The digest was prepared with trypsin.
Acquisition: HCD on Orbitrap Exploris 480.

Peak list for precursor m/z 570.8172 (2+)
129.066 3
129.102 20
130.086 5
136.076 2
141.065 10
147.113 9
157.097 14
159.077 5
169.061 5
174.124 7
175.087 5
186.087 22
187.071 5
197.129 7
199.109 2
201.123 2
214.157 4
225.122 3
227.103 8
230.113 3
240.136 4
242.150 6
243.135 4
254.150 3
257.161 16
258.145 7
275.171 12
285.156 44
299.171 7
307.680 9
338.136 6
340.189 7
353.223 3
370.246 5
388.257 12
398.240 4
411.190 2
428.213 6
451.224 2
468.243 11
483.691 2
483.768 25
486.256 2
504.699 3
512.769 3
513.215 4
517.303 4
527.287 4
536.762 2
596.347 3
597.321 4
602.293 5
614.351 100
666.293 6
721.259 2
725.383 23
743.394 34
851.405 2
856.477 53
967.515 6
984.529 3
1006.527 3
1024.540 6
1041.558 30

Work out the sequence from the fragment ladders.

Given a precursor m/z of 570.8172 and a charge of 2+, the neutral mass equals 1139.620 Da.

From a start of water plus a proton (19.018), the y ions read from the C-terminal end:
y1 147.113: +128.095 = K
y2 275.171: +128.058 = Q
y3 388.257: +113.086 = L/I
y4 517.303: +129.046 = E
y5 614.351: +97.048 = P
y6 743.394: +129.043 = E
y7 856.477: +113.083 = L/I
y8 984.529: +128.052 = Q
y9 1041.558: +57.029 = G
From the final y ion to the full peptide (MH+): 99.07 = V

b ladder from the N-terminus, baseline proton = 1.007:
b 157.097: +156.090 = perhaps R, or G + V (order unknown)
b 285.156: +128.059 = Q
b 398.240: +113.084 = L/I
b 527.287: +129.047 = E

Peptide match VGQLEPELQK; calc. mass 1139.619 Da. Caveat: nothing in these steps tells L from I.

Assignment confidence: very strong
Ion assignments:
147.11 → y1
275.17 → y2
388.26 → y3
517.30 → y4
614.35 → y5
307.68 → y5²⁺
743.39 → y6
856.48 → y7
984.53 → y8
1041.56 → y9
157.10 → b2
285.16 → b3
398.24 → b4
527.29 → b5
130.09 → y1-NH3
258.15 → y2-NH3
370.25 → y3-H2O
596.35 → y5-H2O
597.32 → y5-NH3
725.38 → y6-H2O
967.52 → y8-NH3
483.77 → y8-H2O²⁺
1024.54 → y9-NH3
512.77 → y9-NH3²⁺
129.10 → a2
257.16 → a3
186.09 → int GQ
199.11 → int EP-CO
214.16 → int QL-CO
225.12 → int LE-H2O
227.10 → int EP
242.15 → int QL
243.14 → int LE
299.17 → int GQL
340.19 → int LEP
428.21 → int GQLE
468.24 → int QLEP